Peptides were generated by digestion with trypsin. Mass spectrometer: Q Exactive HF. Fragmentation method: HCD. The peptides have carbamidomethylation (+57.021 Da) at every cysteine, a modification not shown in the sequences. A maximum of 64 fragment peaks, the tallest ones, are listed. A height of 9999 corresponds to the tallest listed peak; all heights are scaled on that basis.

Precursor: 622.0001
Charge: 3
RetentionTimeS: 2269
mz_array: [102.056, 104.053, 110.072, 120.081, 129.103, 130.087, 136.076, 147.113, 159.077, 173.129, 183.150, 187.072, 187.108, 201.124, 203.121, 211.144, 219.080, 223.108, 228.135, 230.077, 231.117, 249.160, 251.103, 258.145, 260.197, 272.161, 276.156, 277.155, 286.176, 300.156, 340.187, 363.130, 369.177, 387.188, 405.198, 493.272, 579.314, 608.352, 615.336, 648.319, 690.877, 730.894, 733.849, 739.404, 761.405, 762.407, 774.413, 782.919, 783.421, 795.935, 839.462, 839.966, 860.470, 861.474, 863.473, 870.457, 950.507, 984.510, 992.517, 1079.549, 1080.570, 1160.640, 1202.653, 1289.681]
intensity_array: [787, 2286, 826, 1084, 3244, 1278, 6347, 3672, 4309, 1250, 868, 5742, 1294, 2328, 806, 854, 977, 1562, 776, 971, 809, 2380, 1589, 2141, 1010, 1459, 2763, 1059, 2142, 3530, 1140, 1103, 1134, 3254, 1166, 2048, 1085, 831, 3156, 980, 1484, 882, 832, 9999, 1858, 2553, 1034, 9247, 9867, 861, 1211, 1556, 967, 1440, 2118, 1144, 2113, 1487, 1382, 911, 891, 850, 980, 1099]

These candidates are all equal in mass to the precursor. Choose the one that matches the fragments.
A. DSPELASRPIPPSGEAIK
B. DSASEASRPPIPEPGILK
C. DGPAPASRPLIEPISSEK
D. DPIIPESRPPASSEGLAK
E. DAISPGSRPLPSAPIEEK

It's E: DAISPGSRPLPSAPIEEK.

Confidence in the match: 98%
Marked peaks:
| m/z | ion |
|---|---|
| 147.113 | y1 |
| 276.156 | y2 |
| 405.198 | y3 |
| 615.336 | y5 |
| 870.457 | y8 |
| 690.877 | y13 2+ |
| 739.404 | y14 2+ |
| 782.919 | y15 2+ |
| 839.462 | y16 2+ |
| 187.072 | b2 |
| 300.156 | b3 |
| 387.188 | b4 |
| 129.103 | y1-H2O |
| 130.087 | y1-NH3 |
| 258.145 | y2-H2O |
| 730.894 | y14-NH3 2+ |
| 774.413 | y15-NH3 2+ |
| 369.177 | b4-H2O |
| 159.077 | a2 |
| 272.161 | a3 |
| 173.129 | int(IS-CO) |
| 183.150 | int(PL-CO) |
| 201.124 | int(IS) |
| 211.144 | int(PL) |
| 340.187 | int(PIE) |
| 608.352 | int(PGSRPL) |
| 102.056 | imm. E |
| 783.421 | y15 2+ isotope |
| 839.966 | y16 2+ isotope |